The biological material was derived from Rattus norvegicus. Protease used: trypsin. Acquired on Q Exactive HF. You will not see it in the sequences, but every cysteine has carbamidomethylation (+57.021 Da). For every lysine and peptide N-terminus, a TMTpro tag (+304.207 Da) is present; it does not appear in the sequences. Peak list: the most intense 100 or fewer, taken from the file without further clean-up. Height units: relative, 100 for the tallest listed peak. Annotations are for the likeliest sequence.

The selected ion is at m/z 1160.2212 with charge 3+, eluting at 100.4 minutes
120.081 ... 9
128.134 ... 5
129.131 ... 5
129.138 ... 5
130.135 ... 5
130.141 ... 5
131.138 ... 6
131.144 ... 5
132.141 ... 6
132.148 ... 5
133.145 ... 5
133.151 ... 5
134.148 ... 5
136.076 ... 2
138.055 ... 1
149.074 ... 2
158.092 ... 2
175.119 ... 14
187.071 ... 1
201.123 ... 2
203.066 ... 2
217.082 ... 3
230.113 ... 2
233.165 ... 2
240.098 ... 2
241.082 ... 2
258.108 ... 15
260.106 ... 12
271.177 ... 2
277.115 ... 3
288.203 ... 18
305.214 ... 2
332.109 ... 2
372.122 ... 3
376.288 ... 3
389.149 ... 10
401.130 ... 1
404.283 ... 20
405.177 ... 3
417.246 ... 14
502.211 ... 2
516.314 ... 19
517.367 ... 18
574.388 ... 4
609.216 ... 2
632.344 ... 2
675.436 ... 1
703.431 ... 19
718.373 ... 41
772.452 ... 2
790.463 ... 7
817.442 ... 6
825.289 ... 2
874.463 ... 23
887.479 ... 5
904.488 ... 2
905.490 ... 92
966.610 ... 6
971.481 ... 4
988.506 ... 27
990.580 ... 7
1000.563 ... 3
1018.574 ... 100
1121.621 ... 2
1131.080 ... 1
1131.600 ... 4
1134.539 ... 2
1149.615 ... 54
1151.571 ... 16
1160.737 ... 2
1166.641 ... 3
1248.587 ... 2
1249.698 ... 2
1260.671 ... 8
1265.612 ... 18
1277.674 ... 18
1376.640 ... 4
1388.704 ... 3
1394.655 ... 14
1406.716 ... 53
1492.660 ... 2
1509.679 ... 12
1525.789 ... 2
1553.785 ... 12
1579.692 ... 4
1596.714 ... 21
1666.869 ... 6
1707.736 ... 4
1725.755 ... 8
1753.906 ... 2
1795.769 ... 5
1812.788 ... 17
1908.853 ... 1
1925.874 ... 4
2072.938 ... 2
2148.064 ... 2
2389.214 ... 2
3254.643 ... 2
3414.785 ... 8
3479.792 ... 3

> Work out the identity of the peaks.
b7	1018.574
b6	905.490
b8	1149.615
b10	1406.716
y6	718.373
y9	988.506
y8	874.463
y14	1596.714
b1	404.283
y4	516.314
b4	703.431
y2	288.203
y11	1265.612
b9	1277.674
b2	517.367
y16	1812.788
y10	1151.571
QE internal	258.108
y3	417.246
y1	175.119
y12	1394.655
b11	1553.785
y13	1509.679
MQ internal	260.106
MQE internal	389.149
imm. F	120.081
y15	1725.755
b5	790.463
a7	990.580
b12	1666.869
reporter ion	132.141
reporter ion	131.138
y7	817.442
y16-NH3	1795.769
b6-H2O	887.479
reporter ion	129.138
reporter ion	133.145
reporter ion	128.134
reporter ion	132.148
reporter ion	133.151
reporter ion	129.131
reporter ion	130.141
reporter ion	130.135
reporter ion	131.144
reporter ion	134.148
b3	574.388
y14-NH3	1579.692
y12-H2O	1376.640
y17	1925.874
y9-NH3	971.481
b8-H2O	1131.600
y15-H2O	1707.736
QEF internal	405.177
b10-H2O	1388.704
b7-H2O	1000.563
a1	376.288
ES internal	217.082
y13-NH3	1492.660
SD internal	203.066
a11	1525.789
QE-CO internal	230.113
a8	1121.621
y2-NH3	271.177
intact tag	305.214
y11-NH3	1248.587
b13	1753.906
ESD internal	332.109
QE-H2O internal	240.098
LS internal	201.123
y1-NH3	158.092
y10-NH3	1134.539
imm. Y	136.076
b5-H2O	772.452
y18	2072.938
a4	675.436
GE internal	187.071
y17-NH3	1908.853

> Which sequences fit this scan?
VIGESDIMQEFLSESDENYNGVSDVELR 99%